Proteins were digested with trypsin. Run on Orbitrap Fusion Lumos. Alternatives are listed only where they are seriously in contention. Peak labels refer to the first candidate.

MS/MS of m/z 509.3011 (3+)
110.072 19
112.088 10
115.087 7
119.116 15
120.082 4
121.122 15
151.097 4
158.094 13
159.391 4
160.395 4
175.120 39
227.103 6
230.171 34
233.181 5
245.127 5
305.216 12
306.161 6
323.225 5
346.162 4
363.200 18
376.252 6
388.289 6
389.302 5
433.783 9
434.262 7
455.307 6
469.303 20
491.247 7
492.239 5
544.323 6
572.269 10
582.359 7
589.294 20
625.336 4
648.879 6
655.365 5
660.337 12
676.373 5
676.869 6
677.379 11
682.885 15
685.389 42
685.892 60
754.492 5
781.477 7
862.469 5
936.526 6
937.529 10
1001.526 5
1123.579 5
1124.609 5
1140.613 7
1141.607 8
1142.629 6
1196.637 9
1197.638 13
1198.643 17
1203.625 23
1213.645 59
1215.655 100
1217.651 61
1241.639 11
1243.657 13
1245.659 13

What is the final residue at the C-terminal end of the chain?
Residue: arginine (R).

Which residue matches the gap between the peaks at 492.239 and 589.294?
The match is proline (P): gap 97.055, residue mass 97.053.

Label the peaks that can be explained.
{"175.120": "y1 +R", "363.200": "y3 +TS", "492.239": "y4 +E", "589.294": "y5 +P", "660.337": "y6 +A", "434.262": "b1 +[TMTpro]-E", "433.783": "b2++ +K[TMTpro]", "469.303": "b3++ +A", "582.359": "b5++ +PE", "158.094": "y1-NH3", "245.127": "y2-NH3", "572.269": "y5-NH3", "112.088": "Imm-R-NH3", "305.216": "whole tag"}

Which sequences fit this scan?
[TMTpro]-EK[TMTpro]APETSR [high]

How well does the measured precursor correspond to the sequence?
Computed m/z 509.2992, giving +3.8 ppm error.

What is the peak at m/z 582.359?
The signal at m/z 582.359 is annotated b5++: the first 5 residues (EKAPE), charge 2+.